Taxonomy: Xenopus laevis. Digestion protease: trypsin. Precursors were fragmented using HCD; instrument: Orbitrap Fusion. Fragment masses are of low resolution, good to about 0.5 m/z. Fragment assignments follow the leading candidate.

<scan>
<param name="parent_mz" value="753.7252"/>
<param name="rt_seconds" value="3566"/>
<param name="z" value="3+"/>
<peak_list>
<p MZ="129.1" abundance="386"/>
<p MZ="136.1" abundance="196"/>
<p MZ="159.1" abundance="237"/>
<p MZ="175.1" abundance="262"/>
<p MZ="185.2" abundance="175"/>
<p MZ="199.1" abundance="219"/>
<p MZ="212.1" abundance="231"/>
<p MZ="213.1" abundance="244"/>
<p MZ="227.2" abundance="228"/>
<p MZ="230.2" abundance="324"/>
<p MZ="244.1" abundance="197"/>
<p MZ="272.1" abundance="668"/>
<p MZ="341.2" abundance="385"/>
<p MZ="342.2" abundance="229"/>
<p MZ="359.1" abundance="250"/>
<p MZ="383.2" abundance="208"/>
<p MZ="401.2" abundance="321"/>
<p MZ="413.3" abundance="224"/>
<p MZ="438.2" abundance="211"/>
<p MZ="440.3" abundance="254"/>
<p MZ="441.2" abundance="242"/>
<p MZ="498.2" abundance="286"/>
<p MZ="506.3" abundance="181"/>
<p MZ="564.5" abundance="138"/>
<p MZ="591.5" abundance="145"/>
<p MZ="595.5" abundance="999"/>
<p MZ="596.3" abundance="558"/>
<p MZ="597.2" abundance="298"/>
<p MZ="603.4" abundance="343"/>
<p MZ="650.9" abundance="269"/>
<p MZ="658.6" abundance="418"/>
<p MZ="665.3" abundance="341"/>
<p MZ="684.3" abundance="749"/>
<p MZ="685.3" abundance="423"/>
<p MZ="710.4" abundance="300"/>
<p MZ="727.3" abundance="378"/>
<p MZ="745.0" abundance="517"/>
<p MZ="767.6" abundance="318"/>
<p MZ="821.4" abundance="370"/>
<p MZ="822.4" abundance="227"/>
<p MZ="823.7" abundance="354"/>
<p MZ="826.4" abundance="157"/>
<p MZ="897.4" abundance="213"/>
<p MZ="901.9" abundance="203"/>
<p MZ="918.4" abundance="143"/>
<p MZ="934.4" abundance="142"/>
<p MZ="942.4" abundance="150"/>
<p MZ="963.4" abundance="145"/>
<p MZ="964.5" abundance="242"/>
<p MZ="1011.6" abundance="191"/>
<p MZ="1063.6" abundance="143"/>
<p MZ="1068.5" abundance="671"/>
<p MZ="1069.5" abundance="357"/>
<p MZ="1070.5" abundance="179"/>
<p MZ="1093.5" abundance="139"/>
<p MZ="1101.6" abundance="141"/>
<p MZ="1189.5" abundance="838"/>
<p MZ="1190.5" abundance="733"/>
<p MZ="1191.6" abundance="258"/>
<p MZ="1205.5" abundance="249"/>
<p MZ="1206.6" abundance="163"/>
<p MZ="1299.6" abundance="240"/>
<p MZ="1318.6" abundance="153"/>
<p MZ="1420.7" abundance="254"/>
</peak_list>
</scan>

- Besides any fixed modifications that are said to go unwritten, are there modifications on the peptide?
  No modification to report.

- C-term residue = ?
  Arginine, written R.

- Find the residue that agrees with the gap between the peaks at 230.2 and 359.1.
  Spacing 128.9 -> glutamate (E), residue mass 129.0.

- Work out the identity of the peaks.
  175.1 -> y1, 272.1 -> y2, 401.2 -> y3, 684.3 -> y6, 821.4 -> y7, 934.4 -> y8, 1189.5 -> y11, 595.5 -> y11++, 1318.6 -> y12, 710.4 -> y13++, 823.7 -> y15++, 901.9 -> y17++, 230.2 -> b2, 359.1 -> b3, 727.3 -> b7, 383.2 -> y3-H2O, 650.9 -> y12-H2O++, 212.1 -> b2-H2O, 213.1 -> b2-NH3, 1420.7 -> b14-H2O, 440.3 -> b4-H2O or y12+++, 498.2 -> b5-NH3 or y4-H2O, 685.3 -> y6 iso1, 1190.5 -> y11 iso1

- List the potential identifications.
  QTEVGVLLTEPGTLHPADEPR [99%]

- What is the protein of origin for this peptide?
  Uncharacterized protein (fam98a.L, A0A974C7N3), residues 4 to 24.

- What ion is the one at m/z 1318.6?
  m/z: 1318.6 | Ion: y12 | Description: the last 12 residues (EPGTLHPADEPR), charge 1+

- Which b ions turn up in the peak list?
  b2, b3 and b7.